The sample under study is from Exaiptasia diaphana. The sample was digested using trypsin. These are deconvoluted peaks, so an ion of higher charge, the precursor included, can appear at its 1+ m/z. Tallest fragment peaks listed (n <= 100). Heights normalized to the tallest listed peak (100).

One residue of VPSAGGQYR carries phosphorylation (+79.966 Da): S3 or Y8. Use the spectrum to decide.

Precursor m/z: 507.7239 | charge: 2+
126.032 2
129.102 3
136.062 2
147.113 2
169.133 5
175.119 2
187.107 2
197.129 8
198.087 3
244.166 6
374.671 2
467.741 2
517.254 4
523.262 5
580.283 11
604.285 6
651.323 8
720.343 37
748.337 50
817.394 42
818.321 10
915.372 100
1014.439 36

Localization to S3 is in line with y4 at 523.262 and y6 at 651.323; localization to Y8 is not. Site = S3; peptide = VPS(ph)AGGQYR.

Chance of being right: 0.99
Peaks accounted for: 915.37 [y8], 817.39 [y8-H3PO4], 720.34 [y7-H3PO4], 1014.44 [precursor], 580.28 [y5], 818.32 [y7], 651.32 [y6], 197.13 [b2], 169.13 [a2], 523.26 [y4], 175.12 [y1]